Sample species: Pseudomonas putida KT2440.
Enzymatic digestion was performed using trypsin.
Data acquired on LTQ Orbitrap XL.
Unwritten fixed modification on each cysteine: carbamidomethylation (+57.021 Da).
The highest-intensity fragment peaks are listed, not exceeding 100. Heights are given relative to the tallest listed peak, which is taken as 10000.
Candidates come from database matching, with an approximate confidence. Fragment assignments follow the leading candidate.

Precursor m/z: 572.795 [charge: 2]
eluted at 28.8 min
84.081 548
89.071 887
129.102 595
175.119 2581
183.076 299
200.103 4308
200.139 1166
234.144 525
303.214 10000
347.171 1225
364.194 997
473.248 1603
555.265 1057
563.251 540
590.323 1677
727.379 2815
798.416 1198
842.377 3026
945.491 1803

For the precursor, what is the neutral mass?
(m/z − 1.00728) × 2 = 1143.575 Da.

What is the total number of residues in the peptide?
Length: 10 residues.

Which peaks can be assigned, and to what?
84.081: Imm-K-NH3, 175.119: y1, 183.076: b2-NH3, 200.103: b2, 303.214: y2, 347.171: b3, 364.194: y6 2+, 473.248: y8 2+, 555.265: b5, 590.323: y5, 727.379: y6, 798.416: y7, 842.377: b8, 945.491: y8

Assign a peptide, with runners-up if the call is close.
AQFAHATDKR
Probability: 99%
Lower-ranked matches: n/a

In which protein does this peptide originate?
NADP-dependent malic enzyme (maeB, Q88CU5), residues 236 to 245.

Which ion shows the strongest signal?
That's y2 at m/z 303.214, in other words the last 2 residues (KR), charge 1+.